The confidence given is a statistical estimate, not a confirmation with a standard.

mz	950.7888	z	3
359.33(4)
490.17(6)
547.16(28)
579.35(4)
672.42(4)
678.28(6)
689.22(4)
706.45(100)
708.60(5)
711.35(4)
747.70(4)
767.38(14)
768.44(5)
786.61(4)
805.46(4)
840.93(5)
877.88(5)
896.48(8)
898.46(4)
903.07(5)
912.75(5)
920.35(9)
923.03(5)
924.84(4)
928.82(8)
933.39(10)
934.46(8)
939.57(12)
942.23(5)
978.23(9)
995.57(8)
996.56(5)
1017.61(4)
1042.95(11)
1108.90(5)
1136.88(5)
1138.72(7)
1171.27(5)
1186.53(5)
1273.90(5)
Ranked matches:
- EGVITVEEGSGLNNELDVVEGMQFER: possible, 60%
- something unlisted: possible, 40%
Fragment assignments: 579.35 -> y4; 767.38 -> y6; 768.44 -> y6 M+1; 896.48 -> y7; 928.82 -> b18^2; 978.23 -> b19^2; 995.57 -> y8; 996.56 -> y8 M+1; 1042.95 -> b20^2; 1136.88 -> b22^2

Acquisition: The study's record names Bathymodiolus thermophilus and Bathymodiolus azoricus. The sample: material: gill tissue. Protease: trypsin. Expect fragment mass errors of up to 0.5 m/z.